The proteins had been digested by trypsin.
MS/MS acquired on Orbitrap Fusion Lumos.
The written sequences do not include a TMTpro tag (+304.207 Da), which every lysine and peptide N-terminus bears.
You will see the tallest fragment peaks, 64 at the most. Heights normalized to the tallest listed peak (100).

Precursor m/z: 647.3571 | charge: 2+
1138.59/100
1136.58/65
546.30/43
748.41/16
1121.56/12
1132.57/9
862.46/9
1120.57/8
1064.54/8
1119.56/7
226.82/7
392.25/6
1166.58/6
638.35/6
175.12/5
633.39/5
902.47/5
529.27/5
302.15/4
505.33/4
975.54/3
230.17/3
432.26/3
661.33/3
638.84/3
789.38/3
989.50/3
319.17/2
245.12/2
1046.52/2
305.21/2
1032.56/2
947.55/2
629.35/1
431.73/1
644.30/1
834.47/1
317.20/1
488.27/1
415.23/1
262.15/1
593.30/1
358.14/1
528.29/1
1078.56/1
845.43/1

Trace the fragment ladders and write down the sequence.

A neutral mass of 1292.700 Da follows from the precursor at m/z 647.3571 with charge 2+.

From the C-terminus, the y series, with water plus one proton (19.018) as its origin:
y1 175.12: +156.10 = R
y2 262.15: +87.03 = S
y3 319.17: +57.02 = G
y4 432.26: +113.09 = L/I
y5 546.30: +114.04 = N
y6 661.33: +115.03 = D
y7 789.38: +128.05 = Q
y8 902.47: +113.09 = L/I
From the last y ion to the whole peptide (MH+): 391.24 = S with the terminal +304.21

b ladder, starting at 1.007 for a proton, read from the N-terminus:
b1 392.25: +391.24 = S with the terminal +304.21
b2 505.33: +113.08 = L/I
b3 633.39: +128.06 = Q
b4 748.41: +115.02 = D
b5 862.46: +114.05 = N
b6 975.54: +113.08 = L/I
b7 1032.56: +57.02 = G
Beyond the last b ion, up to the whole peptide (MH+, less water): 243.14 = maybe R + S; order not shown

The sequence assigned to this spectrum is SLQDNLGSR, and its computed mass is 1292.701 Da. The masses do not tell L from I, so that choice is not read from the ladders.

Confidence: 99%
Fragment ions:
- 546.30: y5
- 748.41: b4
- 862.46: b5
- 392.25: b1
- 638.35: p-H2O(2+)
- 175.12: y1
- 633.39: b3
- 902.47: y8
- 529.27: y5-NH3
- 302.15: y3-NH3
- 505.33: b2
- 975.54: b6
- 432.26: y4
- 661.33: y6
- 638.84: p-NH3(2+)
- 789.38: y7
- 319.17: y3
- 245.12: y2-NH3
- 305.21: cleaved tag
- 1032.56: b7
- 947.55: a6
- 644.30: y6-NH3
- 834.47: a5
- 415.23: y4-NH3
- 262.15: y2
- 358.14: int(QDN)
- 528.29: y5-H2O
- 845.43: b5-NH3